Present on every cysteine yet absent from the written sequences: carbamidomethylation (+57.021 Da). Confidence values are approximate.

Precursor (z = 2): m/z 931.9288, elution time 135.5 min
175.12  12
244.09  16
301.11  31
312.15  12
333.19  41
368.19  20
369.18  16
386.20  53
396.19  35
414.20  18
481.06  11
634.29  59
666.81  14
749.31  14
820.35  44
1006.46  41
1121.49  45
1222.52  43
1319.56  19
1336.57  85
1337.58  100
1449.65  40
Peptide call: GGEGLINTDSVADWDSAR, probability 0.99
Mods: none | Monoisotopic mass: 1861.8442 Da | Explained intensity: 91% | Backbone bonds with an ion: 12 of 17 | Source protein: Probable short-chain dehydrogenase (PA1023, Q9I4V1) | Species: Pseudomonas aeruginosa | Stretches of unproven order: G1-E3, S10-V11, W14-D15, S16-A17
Fragment assignments:
1337.58: y12+ isotope
1336.57: y12+
634.29: y5+
386.20: a5+
1121.49: y10+
820.35: y7+
1222.52: y11+
1006.46: y9+
333.19: y3+
1449.65: y13+
396.19: b5-H2O+
301.11: b4+
1319.56: y12-NH3+
414.20: b5+
244.09: b3+
749.31: y6+
175.12: y1+

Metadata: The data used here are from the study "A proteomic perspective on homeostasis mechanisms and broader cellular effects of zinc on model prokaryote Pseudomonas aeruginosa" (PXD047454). Origin (species): Pseudomonas aeruginosa PAO1. Sample details: material: cells; medium: M9 minimal medium; time: 16 h (mid-log phase). Protein cleavage by trypsin. The instrument used was Q Exactive.